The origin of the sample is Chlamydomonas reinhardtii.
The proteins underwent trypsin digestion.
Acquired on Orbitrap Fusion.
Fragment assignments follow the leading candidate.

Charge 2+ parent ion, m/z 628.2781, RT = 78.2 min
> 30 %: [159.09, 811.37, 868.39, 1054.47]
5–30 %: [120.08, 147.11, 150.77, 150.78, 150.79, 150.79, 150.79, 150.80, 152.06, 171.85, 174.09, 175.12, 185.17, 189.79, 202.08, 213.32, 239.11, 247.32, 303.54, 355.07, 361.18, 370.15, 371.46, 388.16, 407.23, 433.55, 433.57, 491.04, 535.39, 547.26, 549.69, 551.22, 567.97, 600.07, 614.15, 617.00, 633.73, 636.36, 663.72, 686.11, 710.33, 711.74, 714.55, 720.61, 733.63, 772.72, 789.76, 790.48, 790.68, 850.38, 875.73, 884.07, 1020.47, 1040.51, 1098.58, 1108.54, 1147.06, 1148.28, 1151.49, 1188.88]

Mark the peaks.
[(175.12, "y1 +R"), (361.18, "y3 +GE"), (547.26, "y4 +W"), (710.33, "y5 +Y"), (811.37, "y6 +T"), (868.39, "y7 +G"), (1054.47, "y8 +W"), (202.08, "b2 +NS"), (388.16, "b3 +W"), (850.38, "y7-H2O"), (370.15, "b3-H2O"), (174.09, "a2"), (159.09, "imm W")]

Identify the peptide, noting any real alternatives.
{"NSWGTYWGER": "99%"}

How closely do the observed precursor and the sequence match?
The calculated m/z comes out at 628.2782, for an error of -0.1 ppm.

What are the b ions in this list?
b2 and b3.

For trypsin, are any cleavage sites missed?
No, none.